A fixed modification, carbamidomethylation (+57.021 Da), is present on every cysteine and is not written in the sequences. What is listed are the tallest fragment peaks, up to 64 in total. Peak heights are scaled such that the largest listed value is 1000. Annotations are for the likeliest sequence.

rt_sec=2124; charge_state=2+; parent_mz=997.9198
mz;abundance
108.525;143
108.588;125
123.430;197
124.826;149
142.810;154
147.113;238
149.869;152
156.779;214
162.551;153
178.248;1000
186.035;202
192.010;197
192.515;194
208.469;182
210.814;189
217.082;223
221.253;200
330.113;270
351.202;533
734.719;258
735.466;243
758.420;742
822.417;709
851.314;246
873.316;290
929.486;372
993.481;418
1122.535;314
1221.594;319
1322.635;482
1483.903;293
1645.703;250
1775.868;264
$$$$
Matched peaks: 147.113 [y1] | 351.202 [y3] | 822.417 [y7] | 993.481 [y9] | 217.082 [b2] | 873.316 [b7] | 758.420 [y7-CH4SO] | 929.486 [y9-CH4SO] | 1221.594 [y11-CH4SO] | 1322.635 [y12-CH4SO] | 330.113 [b3-H2O]
Leading candidate: ESMTCTYEGNPM(ox)NIGFK
Estimated confidence: high
Also possible: none found
Molecular formula: C83H127N21O30S3 | Monoisotopic mass: 1993.8220 Da | Mass error: +1.5 ppm | Cleavages seen: 6 of 16 | Source protein: Beta sliding clamp (dnaN, A0A2D3N9J5) | Residues: 307-323 | Protein's organism: Prevotella intermedia | Observed mass: 1993.825 Da | Residues the ladder does not order: E1-S2, M3-Y7, G9-N10, P11-I14, G15-F16

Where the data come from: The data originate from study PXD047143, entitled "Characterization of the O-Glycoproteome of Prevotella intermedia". The sample was prepared from Prevotella intermedia ATCC 25611 = DSM 20706. Sample details: strain: ATCC 25611. The protease here was trypsin. Measurements were performed with Orbitrap Fusion Lumos as the instrument.